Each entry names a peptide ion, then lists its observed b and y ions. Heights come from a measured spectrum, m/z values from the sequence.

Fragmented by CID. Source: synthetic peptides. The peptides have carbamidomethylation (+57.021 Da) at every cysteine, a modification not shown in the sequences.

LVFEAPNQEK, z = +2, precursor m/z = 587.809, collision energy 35
[
213.16(18) b2
276.16(2) y2
360.23(8) b3
404.21(2) y3
481.73(100) y8(2+)
489.27(18) b4
518.26(2) y4
531.27(3) y9(2+)
560.31(30) b5
615.31(68) y5
686.35(53) y6
815.39(24) y7
899.46(3) b8
962.46(84) y8
1028.50(3) b9
1061.53(1) y9
]

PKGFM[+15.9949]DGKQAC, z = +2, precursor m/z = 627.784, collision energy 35
[
179.05(3) y1
226.15(10) b2
250.09(7) y2
283.18(3) b3
378.14(4) y3
430.24(7) b4
503.24(11) b9(2+)
538.76(100) b10(2+)
563.26(33) y5
577.28(11) b5
579.26(37) y10(2+)
678.29(8) y6
692.31(24) b6
749.33(3) b7
825.32(6) y7
877.42(28) b8
972.39(5) y8
1005.48(11) b9
1029.41(40) y9
1076.52(16) b10
]

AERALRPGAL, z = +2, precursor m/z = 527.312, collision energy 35
[
201.09(5) b2
203.14(3) y2
349.21(28) b6(2+)
357.21(54) y4
397.74(5) b7(2+)
426.25(10) b8(2+)
427.27(100) y8(2+)
428.23(38) b4
461.76(21) b9(2+)
491.79(10) y9(2+)
513.31(21) y5
541.31(8) b5
626.40(21) y6
697.44(62) y7
794.46(3) b7
]

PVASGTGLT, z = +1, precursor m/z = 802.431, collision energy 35
[
268.17(8) b3
355.20(10) b4
412.22(6) b5
448.24(4) y5
513.27(17) b6
535.27(27) y6
570.29(13) b7
606.31(29) y7
683.37(100) b8
]

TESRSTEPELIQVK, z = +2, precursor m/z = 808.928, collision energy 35
[
246.18(2) y2
374.24(6) y3
474.23(2) b4
487.32(7) y4
509.23(4) b9(2+)
561.26(5) b5
565.77(24) b10(2+)
600.41(13) y5
622.31(17) b11(2+)
650.37(3) y11(2+)
662.31(5) b6
686.34(10) b12(2+)
693.88(100) y12(2+)
729.45(4) y6
735.88(11) b13(2+)
758.40(2) y13(2+)
791.35(50) b7
826.50(24) y7
888.41(2) b8
955.55(3) y8
1017.45(27) b9
1056.59(3) y9
1130.53(23) b10
1143.63(5) y10
1243.62(34) b11
1371.68(19) b12
1470.74(12) b13
]

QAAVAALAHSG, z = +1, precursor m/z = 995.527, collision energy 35
[
300.13(7) y3
370.21(1) b4
371.17(9) y4
484.25(14) y5
512.28(6) b6
555.29(9) y6
625.37(13) b7
626.33(21) y7
696.40(36) b8
725.39(5) y8
796.43(9) y9
833.46(85) b9
867.47(3) y10
920.49(100) b10
]

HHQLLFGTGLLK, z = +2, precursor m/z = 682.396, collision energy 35
[
260.20(2) y2
275.13(23) b2
368.22(2) y7(2+)
403.18(2) b3
430.30(2) y4
496.26(6) b9(2+)
516.27(4) b4
531.35(1) y5
552.80(5) b10(2+)
588.37(8) y6
609.34(5) b11(2+)
613.87(100) y11(2+)
629.35(7) b5
735.44(12) y7
776.42(6) b6
833.44(1) b7
848.52(11) y8
934.49(2) b8
961.61(24) y9
991.51(3) b9
1089.67(52) y10
1104.59(6) b10
1217.68(5) b11
1226.73(4) y11
]

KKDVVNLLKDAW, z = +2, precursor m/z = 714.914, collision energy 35
[
205.10(2) y1
257.20(3) b2
276.13(5) y2
342.71(1) b6(2+)
372.22(3) b3
373.22(1) y6(2+)
391.16(1) y3
471.29(5) b4
519.26(23) y4
519.84(4) b9(2+)
570.36(12) b5
577.35(24) b10(2+)
612.87(100) b11(2+)
632.34(12) y5
650.87(25) y11(2+)
684.40(6) b6
745.42(5) y6
797.49(13) b7
859.47(13) y7
910.57(28) b8
958.54(11) y8
1038.67(12) b9
1057.60(8) y9
1153.69(9) b10
1172.63(13) y10
1224.73(5) b11
1300.73(4) y11
]